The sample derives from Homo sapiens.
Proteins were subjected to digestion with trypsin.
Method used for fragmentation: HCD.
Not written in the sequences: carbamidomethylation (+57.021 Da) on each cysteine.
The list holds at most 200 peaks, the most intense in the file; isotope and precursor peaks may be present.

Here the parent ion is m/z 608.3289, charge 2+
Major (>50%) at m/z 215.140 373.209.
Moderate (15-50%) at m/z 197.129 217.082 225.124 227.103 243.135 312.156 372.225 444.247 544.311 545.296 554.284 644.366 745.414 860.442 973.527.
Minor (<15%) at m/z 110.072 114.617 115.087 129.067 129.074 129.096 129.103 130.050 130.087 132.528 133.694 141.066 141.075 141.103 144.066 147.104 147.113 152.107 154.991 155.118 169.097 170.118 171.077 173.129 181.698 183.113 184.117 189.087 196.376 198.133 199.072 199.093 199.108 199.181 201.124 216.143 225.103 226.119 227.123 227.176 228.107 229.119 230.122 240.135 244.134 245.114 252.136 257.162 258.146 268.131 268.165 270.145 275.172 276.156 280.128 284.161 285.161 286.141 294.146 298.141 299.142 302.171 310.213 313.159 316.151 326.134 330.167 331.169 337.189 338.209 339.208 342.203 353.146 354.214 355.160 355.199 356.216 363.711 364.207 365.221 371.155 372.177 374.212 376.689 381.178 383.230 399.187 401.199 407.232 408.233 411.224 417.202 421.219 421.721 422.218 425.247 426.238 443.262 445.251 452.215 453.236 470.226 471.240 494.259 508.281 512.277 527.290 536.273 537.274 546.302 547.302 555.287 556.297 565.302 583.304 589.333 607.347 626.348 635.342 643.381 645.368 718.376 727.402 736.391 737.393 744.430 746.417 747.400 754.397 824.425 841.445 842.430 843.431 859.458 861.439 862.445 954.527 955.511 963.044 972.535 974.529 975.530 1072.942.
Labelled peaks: 215.140 = a2, 373.209 = y3, 860.442 = y8, 545.296 = y5, 745.414 = y7, 243.135 = b2, 973.527 = y9, 444.247 = y4, 644.366 = y6, 225.124 = b2-H2O, 312.156 = LDT-H2O internal, 227.103 = PQ(deam) internal, 217.082 = DT internal, 554.284 = b5-H2O, 229.119 = LD internal, 338.209 = b3-H2O, 842.430 = y8-H2O, 861.439 = y8 M+1, 374.212 = y3 M+1, 355.199 = y3-H2O, 258.146 = y2-H2O, 147.113 = y1, 746.417 = y7 M+1, 183.113 = TV-H2O internal, 330.167 = LDT internal, 974.529 = y9 M+1, 216.143 = a2 M+1, 129.103 = y1-H2O, 199.108 = PQ(deam)-CO internal, 546.302 = y5 M+1, 201.124 = TV internal, 199.072 = DT-H2O internal, 130.087 = y1-NH3, 399.187 = TAPQ(deam) internal, 276.156 = y2, 298.141 = APQ(deam) internal, 270.145 = TAP internal, 445.251 = y4 M+1, 173.129 = TV-CO internal, 453.236 = b4-H2O, 645.368 = y6 M+1, 955.511 = y9-H2O, 843.431 = y8-H2O M+1, 555.287 = b5-H2O M+1, 284.161 = TVT-H2O internal, 364.207 = y7-H2O²⁺, 727.402 = y7-H2O, 313.159 = LDT-H2O internal M+1, 199.181 = LL-CO internal, 426.238 = y4-H2O, 421.721 = y8-H2O²⁺, 626.348 = y6-H2O, 862.445 = y8 M+2, 975.530 = y9 M+2, 342.203 = LLD internal, 169.097 = AP internal, 302.171 = TVT internal, 471.240 = b4, 356.216 = b3, 527.290 = y5-H2O, 754.397 = b7-H2O, 230.122 = LD internal M+1, 299.142 = APQ(deam) internal M+1, 417.202 = DTVT internal, 227.176 = LL internal, 184.117 = TV-H2O internal M+1, 316.151 = DTV internal, 547.302 = y5 M+2, 189.087 = DT-CO internal, 331.169 = LDT internal M+1, 228.107 = PQ(deam) internal M+1, 252.136 = TAP-H2O internal, 141.103 = AP-CO internal
Sequences that fit:
1) ELLDTVTAPQ(deam)K (very high)
Precursor error: +3.1 ppm
Protein match: Pigment epithelium-derived factor (SERPINF1, P36955)
Residues: 124-134
Observed mass: 1214.643 Da